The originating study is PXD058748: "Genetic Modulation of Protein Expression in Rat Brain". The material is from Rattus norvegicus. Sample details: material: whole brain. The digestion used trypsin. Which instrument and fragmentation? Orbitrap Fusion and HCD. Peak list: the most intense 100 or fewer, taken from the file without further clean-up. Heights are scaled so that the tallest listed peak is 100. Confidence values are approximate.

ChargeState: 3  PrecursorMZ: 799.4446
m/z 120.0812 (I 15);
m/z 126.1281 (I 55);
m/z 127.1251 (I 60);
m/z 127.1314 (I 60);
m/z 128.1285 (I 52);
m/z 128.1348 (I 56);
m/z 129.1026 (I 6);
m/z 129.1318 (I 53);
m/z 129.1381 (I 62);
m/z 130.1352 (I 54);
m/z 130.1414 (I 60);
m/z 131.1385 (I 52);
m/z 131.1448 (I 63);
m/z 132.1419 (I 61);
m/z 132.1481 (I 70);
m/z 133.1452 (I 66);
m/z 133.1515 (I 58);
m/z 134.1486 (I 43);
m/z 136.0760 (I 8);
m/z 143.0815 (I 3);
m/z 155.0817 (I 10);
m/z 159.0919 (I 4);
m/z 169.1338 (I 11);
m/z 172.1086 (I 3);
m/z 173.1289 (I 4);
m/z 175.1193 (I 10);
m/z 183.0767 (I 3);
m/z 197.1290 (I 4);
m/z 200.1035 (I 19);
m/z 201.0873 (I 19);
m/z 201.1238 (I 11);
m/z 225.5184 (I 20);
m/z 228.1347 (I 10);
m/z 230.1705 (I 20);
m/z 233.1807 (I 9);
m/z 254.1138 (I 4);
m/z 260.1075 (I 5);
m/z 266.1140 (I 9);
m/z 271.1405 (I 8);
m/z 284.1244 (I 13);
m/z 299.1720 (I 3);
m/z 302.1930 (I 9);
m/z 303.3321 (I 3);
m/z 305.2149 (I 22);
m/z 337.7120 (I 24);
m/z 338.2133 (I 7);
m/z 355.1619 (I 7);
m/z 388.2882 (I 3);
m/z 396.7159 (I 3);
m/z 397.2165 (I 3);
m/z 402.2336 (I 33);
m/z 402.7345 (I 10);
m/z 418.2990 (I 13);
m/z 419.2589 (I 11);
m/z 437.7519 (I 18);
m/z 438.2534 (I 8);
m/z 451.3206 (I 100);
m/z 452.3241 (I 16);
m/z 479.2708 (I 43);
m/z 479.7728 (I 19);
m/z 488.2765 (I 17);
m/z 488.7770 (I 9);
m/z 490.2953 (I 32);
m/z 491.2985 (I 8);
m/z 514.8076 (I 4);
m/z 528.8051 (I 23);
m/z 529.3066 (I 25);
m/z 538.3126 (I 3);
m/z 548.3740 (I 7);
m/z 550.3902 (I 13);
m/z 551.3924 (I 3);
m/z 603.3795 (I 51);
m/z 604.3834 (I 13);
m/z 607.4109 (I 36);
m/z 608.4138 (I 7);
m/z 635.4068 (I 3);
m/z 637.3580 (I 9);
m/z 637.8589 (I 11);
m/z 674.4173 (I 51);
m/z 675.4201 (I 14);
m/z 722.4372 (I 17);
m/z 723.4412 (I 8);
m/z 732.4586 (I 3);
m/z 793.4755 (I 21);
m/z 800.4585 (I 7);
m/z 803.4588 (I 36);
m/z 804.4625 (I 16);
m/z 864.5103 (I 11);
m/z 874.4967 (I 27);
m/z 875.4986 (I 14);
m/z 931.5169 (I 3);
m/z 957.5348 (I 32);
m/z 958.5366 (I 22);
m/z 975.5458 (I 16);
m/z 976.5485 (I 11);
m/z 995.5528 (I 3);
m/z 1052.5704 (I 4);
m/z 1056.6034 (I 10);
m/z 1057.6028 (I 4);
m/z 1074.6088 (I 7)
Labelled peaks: reporter ion = 126.1281, reporter ion = 127.1251, reporter ion = 127.1314, reporter ion = 128.1285, reporter ion = 128.1348, reporter ion = 129.1318, reporter ion = 129.1381, reporter ion = 130.1352, reporter ion = 130.1414, reporter ion = 131.1385, reporter ion = 131.1448, reporter ion = 132.1419, reporter ion = 132.1481, reporter ion = 133.1452, reporter ion = 133.1515, reporter ion = 134.1486, internal AA = 143.0815, internal QA-CO = 172.1086, internal TV-CO = 173.1289, internal AE-H2O = 183.0767, internal QA = 200.1035, internal AE = 201.0873, internal TV = 201.1238, internal VQ = 228.1347, internal AGM = 260.1075, internal QAA = 271.1405, internal VQA = 299.1720, tag ion = 305.2149, b1+ = 419.2589, y1+ = 451.3206, y1+ M+1 = 452.3241, b2+ = 490.2953, b2+ M+1 = 491.2985, y2+ = 550.3902, y2+ M+1 = 551.3924, b3+ = 603.3795, b3+ M+1 = 604.3834, y3+ = 607.4109, y3+ M+1 = 608.4138, b4+ = 674.4173, b4+ M+1 = 675.4201, y4+ = 722.4372, y4+ M+1 = 723.4412, y5+ = 793.4755, b5+ = 803.4588, b5+ M+1 = 804.4625, y6+ = 864.5103, b6+ = 874.4967, b6+ M+1 = 875.4986, b7-H2O+ = 957.5348, b7-H2O+ M+1 = 958.5366, b7+ = 975.5458, b7+ M+1 = 976.5485, y7+ = 995.5528, y8+ = 1052.5704, b8-H2O+ = 1056.6034, b8-H2O+ M+1 = 1057.6028, b8+ = 1074.6088
First choice: (tmtpro)-NALAEATVQAAGMAADGVK(tmtpro)
Reliability: 99%
Modifications: a TMTpro tag on the N-terminus and a TMTpro tag on K19; Chemical formula: C90[13C]14H176N24[15N]4O33S; Calculated monoisotopic mass: 2395.3026 Da; Error: +3.9 ppm; Explained intensity: 78%; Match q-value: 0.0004; Measured neutral mass: 2395.312 Da; Order not shown by the fragments: Q9-A11